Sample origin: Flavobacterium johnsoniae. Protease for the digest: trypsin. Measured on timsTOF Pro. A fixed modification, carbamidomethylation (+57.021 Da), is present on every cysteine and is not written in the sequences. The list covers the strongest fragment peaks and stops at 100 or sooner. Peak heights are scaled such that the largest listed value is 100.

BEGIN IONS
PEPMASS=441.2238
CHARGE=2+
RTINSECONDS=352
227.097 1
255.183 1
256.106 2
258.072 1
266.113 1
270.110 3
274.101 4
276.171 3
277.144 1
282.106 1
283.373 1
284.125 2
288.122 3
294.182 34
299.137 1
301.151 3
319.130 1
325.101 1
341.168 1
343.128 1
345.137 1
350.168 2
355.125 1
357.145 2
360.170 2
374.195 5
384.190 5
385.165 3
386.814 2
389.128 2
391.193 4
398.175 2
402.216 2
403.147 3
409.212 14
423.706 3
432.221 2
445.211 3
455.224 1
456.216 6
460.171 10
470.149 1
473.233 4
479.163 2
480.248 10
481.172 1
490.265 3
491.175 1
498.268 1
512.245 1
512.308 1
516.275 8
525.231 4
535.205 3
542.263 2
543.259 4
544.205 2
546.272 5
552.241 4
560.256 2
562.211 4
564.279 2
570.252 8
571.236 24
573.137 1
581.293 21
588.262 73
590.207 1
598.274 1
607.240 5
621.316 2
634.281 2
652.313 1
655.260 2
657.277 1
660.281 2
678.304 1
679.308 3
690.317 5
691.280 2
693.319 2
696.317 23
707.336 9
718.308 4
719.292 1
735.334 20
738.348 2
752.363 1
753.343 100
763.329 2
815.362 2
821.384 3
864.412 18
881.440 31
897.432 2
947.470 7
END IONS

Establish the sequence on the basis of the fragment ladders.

The uncharged mass of the precursor at m/z 441.2238 (2+) is 880.433 Da.

y ladder as read from the C-terminus, with water plus a proton (19.018) as the base:
y2 294.182: +275.164 = a gap (could be F + K, in either order)
y3 409.212: +115.030 = D
y4 480.248: +71.036 = A
y5 581.293: +101.045 = T
y6 696.317: +115.024 = D
y7 753.343: +57.026 = G
From the final y ion to the full peptide (MH+): 128.10 = K

Start at 1.007 (a proton) and follow the b series from the N-terminus:
b(n) 301.151: +300.144 = a gap of unknown composition
b(n) 473.233: +172.082 = a gap (could be A + T, in either order)
b(n) 588.262: +115.029 = D
b(n) 735.334: +147.072 = F
Delta mass, final b ion to full peptide (MH+ minus water): 128.10 = K

For the matched peptide, KGDTADFK, the calculated mass is 880.429 Da.

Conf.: 99%
Explained peaks: 270.11 is int(DTA-18) | 276.17 is y2-18 | 284.13 is b3-17 | 288.12 is int(DTA) | 294.18 is y2 | 301.15 is b3 | 384.19 is b4-18 | 391.19 is y3-18 | 403.15 is int(DTAD) | 409.21 is y3 | 432.22 is parent-18^2+ | 455.22 is b5-18 | 456.22 is b5-17 | 473.23 is b5 | 480.25 is y4 | 570.25 is b6-18 | 571.24 is b6-17 | 581.29 is y5 | 588.26 is b6 | 678.30 is y6-18 | 696.32 is y6 | 707.34 is a7 | 718.31 is b7-17 | 735.33 is b7 | 753.34 is y7 | 881.44 is parent